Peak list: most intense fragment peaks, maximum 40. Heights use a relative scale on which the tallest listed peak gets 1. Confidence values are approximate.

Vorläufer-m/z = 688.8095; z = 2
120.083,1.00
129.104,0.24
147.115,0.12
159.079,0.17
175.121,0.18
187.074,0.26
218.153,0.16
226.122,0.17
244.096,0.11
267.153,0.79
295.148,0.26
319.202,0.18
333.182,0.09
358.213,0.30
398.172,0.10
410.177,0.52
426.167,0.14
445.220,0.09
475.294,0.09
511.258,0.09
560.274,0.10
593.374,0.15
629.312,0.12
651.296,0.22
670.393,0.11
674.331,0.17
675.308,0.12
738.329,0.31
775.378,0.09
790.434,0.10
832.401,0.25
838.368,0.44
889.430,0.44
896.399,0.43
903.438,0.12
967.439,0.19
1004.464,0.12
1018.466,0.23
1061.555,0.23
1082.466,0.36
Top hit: FFDAGTSGGM[Oxidation]SGAR, 0.90
Mods: oxidation on M10
Error: +15.8 ppm
Share of listed intensity explained: 56%
Cleavages seen: 6 of 13
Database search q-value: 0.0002
Neutral mass: 1375.604 Da
Order taken from the database: G5-T6, G8-A13
Fragment assignments: 120.083 is imm(F); 267.153 is a2; 410.177 is b3; 896.399 is y10; 1082.466 is y12; 738.329 is y8; 295.148 is b2; 832.401 is y10-CH4SO; 1018.466 is y12-CH4SO; 651.296 is y7; 967.439 is y11; 175.121 is y1; 674.331 is y8-CH4SO; 159.079 is internal GT; 903.438 is y11-CH4SO; 775.378 is y9-CH4SO
Another precursor seems to contribute: GEGEDPYGYYAR/2 at m/z 688.80, with 187.074 is b2; 244.096 is b3; 629.312 is y5; 889.430 is y7; 1004.464 is y8

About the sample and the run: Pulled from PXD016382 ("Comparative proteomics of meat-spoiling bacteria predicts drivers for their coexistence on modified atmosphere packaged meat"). Proteolysis was carried out with trypsin. The peptide ions were fragmented by HCD; the mass spectrometer was Q Exactive HF-X.